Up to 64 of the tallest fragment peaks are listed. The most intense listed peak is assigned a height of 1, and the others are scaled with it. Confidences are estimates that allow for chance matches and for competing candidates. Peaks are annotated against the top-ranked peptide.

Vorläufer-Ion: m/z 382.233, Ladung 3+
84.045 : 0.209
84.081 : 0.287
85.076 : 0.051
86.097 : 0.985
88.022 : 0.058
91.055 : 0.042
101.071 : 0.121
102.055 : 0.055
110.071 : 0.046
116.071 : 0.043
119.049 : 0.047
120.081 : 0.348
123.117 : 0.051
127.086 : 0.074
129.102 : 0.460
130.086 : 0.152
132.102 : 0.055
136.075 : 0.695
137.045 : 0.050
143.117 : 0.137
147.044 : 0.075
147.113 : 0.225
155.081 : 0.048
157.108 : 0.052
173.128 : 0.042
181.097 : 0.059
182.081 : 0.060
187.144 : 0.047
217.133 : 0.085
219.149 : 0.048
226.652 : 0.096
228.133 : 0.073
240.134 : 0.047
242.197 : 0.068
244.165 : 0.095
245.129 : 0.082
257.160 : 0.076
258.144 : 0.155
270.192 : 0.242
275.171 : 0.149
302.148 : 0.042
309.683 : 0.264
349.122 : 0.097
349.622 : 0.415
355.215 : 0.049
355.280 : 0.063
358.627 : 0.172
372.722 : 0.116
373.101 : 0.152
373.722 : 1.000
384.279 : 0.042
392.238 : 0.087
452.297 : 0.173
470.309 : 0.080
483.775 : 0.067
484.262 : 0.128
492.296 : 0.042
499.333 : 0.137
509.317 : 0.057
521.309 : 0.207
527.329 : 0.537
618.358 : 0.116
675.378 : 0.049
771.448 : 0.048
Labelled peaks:
immonium Q-17 84.045
immonium K-17 84.081
immonium L/I 86.097
immonium Q 101.071
immonium F 120.081
b2-17^2 127.086
y1-18 129.102
y1-17 130.086
y1 147.113
internal GP 155.081
internal PF-28 217.133
b4-18^2 226.652
internal VQ 228.133
a2 242.197
internal PF 245.129
y2-18 257.160
y2-17 258.144
b2 270.192
y2 275.171
internal GPF 302.148
y5^2 309.683
a3 355.280
b4-18 452.297
b4 470.309
a5 499.333
b5-18 509.317
y4 521.309
b5 527.329
y5 618.358
y6 675.378
b7 771.448
Plausible peptides:
1. RILSGPFVQK 0.99
Intensity explained: 57%
Bonds covered: 7 of 9
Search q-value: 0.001
Protein: Trifunctional purine biosynthetic protein adenosine-3 (GART, P22102)
Residues: 897-906
Species: Homo sapiens
Neutral mass: 1143.677 Da
Residues the ladder does not order: R1-I2, L3-S4

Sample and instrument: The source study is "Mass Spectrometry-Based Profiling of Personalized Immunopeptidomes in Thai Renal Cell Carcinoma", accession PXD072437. Sample from Homo sapiens. Measurement was carried out with no protease digestion. Instrument for these spectra: Q Exactive HF.